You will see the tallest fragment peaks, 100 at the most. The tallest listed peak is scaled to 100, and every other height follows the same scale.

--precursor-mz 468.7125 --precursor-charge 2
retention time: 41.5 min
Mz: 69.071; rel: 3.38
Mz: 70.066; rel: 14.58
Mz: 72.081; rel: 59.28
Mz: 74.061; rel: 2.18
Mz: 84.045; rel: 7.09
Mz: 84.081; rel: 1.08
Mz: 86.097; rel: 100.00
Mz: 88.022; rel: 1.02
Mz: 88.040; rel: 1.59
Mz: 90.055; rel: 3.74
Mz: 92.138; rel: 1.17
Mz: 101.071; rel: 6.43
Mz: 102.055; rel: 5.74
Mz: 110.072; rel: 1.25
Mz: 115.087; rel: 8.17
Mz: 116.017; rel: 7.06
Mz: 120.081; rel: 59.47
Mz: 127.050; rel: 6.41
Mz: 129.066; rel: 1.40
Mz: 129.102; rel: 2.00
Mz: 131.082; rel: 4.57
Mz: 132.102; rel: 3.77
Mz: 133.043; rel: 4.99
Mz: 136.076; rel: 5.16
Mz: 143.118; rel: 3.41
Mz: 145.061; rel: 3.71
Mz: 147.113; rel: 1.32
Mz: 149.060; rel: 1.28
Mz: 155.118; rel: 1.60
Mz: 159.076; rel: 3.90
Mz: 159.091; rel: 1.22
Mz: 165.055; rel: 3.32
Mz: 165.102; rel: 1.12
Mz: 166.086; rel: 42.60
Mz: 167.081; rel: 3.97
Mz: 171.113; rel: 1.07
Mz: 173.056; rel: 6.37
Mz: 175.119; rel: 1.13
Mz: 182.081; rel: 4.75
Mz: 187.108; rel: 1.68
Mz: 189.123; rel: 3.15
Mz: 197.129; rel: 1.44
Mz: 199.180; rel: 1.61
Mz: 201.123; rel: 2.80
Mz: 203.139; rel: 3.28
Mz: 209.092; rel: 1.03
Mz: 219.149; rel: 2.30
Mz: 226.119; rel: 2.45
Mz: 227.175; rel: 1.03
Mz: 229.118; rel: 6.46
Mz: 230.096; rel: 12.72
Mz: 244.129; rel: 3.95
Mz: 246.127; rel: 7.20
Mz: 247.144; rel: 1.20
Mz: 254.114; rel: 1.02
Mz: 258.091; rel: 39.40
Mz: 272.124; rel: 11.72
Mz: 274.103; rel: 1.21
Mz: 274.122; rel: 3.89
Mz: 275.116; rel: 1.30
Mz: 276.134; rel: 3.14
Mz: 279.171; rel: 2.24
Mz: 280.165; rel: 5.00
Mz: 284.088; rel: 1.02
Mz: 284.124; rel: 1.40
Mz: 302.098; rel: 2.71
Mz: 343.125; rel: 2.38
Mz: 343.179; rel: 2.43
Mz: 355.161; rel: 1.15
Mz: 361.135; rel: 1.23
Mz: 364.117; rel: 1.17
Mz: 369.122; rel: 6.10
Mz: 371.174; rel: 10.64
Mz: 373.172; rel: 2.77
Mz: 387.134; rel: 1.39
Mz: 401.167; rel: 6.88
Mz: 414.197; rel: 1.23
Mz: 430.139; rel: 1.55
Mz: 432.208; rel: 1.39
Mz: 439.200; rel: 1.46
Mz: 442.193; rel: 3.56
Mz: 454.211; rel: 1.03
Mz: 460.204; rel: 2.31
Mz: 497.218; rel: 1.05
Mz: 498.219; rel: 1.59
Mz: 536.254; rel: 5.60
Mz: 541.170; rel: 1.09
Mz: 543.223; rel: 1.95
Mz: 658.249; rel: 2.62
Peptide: GDVEPC(+57.02)IF 98%
Formula: C41H61N9O14S | Intensity explained: 75% | Bond coverage: 6 of 7 | From protein: Fe-S oxidoreductase (COPRO5265_1239, B5Y9U8) | Location: 342-349 | Species: Coprothermobacter proteolyticus
Fragment assignments: 70.066 imm P | 72.081 imm V | 84.045 imm E-H2O | 86.097 imm L/I | 88.040 imm D | 102.055 imm E | 120.081 imm F | 133.043 imm C(cam) | 145.061 a(2) | 166.086 y(1) | 173.056 b(2) | 201.123 int. VE-CO | 229.118 int. VE | 230.096 int. PC(+57.02)-CO | 244.129 a(3) | 246.127 int. C(+57.02)I-CO | 254.114 b(3)-H2O | 258.091 int. PC(+57.02) | 272.124 b(3) | 274.122 int. C(+57.02)I | 279.171 y(2) | 369.122 int. EPC(+57.02)-H2O | 371.174 int. PC(+57.02)I | 373.172 a(4) | 387.134 int. EPC(+57.02) | 401.167 b(4) | 439.200 y(3) | 498.219 b(5) | 536.254 y(4) | 658.249 b(6)

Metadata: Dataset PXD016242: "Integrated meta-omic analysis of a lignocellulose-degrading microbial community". The sample: organism: SEM1b microbial consortium (Ruminiclostridium thermocellum, Coprothermobacter proteolyticus, Methanothermobacter thermautotrophicus and others); material: cells from culture; medium: spruce cellulose medium; time: 38 h. The digestion used trypsin. Which instrument and fragmentation? Q Exactive and HCD.